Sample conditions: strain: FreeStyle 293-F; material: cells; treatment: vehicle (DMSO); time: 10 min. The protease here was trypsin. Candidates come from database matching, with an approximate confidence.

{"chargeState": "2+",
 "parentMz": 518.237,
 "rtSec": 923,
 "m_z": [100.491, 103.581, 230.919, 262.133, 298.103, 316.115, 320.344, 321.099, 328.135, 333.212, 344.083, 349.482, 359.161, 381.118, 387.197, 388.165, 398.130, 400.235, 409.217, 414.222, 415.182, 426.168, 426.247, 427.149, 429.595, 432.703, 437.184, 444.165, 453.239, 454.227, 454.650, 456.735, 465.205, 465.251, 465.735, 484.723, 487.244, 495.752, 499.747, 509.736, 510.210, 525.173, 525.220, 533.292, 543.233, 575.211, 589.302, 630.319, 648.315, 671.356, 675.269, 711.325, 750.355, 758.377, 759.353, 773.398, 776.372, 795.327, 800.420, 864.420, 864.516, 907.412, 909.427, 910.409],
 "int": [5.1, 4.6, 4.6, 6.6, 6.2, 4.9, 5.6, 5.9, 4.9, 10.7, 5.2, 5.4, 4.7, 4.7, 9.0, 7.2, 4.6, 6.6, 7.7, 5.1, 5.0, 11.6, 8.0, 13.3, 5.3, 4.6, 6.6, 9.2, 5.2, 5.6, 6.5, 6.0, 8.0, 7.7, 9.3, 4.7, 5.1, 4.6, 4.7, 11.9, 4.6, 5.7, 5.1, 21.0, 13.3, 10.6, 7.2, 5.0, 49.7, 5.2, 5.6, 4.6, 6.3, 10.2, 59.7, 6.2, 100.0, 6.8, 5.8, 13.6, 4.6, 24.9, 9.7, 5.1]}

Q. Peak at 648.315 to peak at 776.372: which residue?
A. The peaks are 128.057 apart, matching glutamine (Q) with residue mass 128.059.

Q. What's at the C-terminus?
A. Lysine, written K.

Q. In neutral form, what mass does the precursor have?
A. 1034.459 Da, which is the difference m/z − 1.00728 multiplied by 2.

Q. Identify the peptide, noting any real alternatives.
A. (cam)-AMQDAEVSK
Reliability: good, 85%
Other contenders: -

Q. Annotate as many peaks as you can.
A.
333.212 y3
388.165 b3
415.182 internal DAEV
533.292 y5
648.315 y6
759.353 y7-NH3
776.372 y7
907.412 y8

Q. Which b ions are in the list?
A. b3.

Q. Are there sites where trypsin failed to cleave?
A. The peptide contains none.